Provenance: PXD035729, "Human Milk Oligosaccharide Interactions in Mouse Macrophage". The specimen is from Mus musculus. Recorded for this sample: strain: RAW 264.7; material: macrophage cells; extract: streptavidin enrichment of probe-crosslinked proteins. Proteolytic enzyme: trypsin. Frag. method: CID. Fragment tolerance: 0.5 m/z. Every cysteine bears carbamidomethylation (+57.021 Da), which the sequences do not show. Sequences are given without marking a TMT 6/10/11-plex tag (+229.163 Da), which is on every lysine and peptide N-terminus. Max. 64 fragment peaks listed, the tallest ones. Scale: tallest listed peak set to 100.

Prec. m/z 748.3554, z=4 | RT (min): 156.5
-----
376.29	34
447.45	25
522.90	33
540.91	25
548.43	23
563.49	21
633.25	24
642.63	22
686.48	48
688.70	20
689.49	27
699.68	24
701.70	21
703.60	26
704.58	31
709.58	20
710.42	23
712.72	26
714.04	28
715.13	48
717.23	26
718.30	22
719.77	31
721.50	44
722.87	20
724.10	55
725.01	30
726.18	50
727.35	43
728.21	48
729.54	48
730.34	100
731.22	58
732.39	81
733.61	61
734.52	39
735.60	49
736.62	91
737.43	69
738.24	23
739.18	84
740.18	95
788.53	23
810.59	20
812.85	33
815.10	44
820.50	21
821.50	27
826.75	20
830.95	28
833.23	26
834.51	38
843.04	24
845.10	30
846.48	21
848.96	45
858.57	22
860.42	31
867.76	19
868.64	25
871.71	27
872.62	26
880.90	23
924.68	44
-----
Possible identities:
1. AEGSDVANAVLDGADCIMLSGETAK + a calcium ion in place of two protons (+37.947 Da) (site open) (confidence 40%)
Annotation: 376.29 y1, 447.45 y2, 548.43 y3, 686.48 b12²⁺, 715.13 b13²⁺ or y4, 788.53 b6, 810.59 y13²⁺, 867.76 y14²⁺, 924.68 y15²⁺